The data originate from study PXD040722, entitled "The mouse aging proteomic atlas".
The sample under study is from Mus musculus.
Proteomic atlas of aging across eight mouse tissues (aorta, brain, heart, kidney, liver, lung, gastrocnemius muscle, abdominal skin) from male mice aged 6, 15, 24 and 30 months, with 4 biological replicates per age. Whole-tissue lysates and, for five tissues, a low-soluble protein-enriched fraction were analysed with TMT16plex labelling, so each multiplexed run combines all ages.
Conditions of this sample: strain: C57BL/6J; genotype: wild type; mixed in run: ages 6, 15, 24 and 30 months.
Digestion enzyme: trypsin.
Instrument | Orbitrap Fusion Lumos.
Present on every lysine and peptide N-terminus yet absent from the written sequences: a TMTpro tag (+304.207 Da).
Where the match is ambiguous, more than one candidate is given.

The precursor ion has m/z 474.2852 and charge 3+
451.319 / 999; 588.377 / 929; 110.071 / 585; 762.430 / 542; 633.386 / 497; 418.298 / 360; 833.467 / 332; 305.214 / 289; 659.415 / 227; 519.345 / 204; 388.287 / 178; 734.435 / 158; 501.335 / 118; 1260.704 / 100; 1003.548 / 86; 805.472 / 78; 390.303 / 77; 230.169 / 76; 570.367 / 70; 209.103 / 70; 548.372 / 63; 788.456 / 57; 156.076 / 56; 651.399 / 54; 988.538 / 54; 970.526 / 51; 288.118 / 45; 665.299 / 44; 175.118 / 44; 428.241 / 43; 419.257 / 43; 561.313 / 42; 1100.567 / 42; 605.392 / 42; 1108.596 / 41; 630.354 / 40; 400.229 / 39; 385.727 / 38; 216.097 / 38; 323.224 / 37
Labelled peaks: [(110.07, "imm H"), (209.10, "int. AH"), (216.10, "int. TN"), (305.21, "intact tag"), (385.73, "y(4)-H2O++"), (390.30, "a(1)"), (418.30, "b(1)"), (451.32, "y(1)"), (501.34, "b(2)-H2O"), (519.35, "b(2)"), (570.37, "y(2)-H2O"), (588.38, "y(2)"), (605.39, "a(3)"), (633.39, "b(3)"), (659.42, "y(3)"), (734.44, "a(4)"), (762.43, "b(4)"), (788.46, "y(4)"), (805.47, "a(5)"), (833.47, "b(5)"), (970.53, "b(6)"), (1003.55, "y(6)")]
Best hit: LTNEAHK (0.99)
Elemental formula: C50[13C]14H107N13[15N]4O18
Intensity explained: 85%
Bond coverage: 6 of 6
Protein match: Scavenger receptor cysteine-rich type 1 protein M130 (Cd163, Q2VLH6)
Taxon: Mus musculus
Observed mass: 1419.834 Da